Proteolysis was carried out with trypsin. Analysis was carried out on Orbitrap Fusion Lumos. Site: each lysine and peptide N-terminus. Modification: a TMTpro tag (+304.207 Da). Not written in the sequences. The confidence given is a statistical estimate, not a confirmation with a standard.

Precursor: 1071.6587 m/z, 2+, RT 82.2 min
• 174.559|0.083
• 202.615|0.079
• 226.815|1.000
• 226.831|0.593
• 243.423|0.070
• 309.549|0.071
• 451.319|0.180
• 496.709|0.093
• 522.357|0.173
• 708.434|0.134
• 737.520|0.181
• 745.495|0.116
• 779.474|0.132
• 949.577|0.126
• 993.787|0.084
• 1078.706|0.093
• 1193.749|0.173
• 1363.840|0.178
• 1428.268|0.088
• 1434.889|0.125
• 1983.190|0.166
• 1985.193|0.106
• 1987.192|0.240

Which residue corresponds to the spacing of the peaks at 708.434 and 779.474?
The peaks are 71.040 apart, matching alanine (A) with residue mass 71.037.

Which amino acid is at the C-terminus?
The residue is lysine (K).

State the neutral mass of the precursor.
2141.303 Da, obtained as 2 × (m/z − 1.00728).

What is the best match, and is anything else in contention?
1. KLIDDAVAWAK | high

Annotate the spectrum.
451.319 is y1 | 522.357 is y2 | 708.434 is y3 | 779.474 is y4 | 949.577 is y6 | 737.520 is b1 | 1078.706 is b4 | 1193.749 is b5 | 1363.840 is b7 | 1434.889 is b8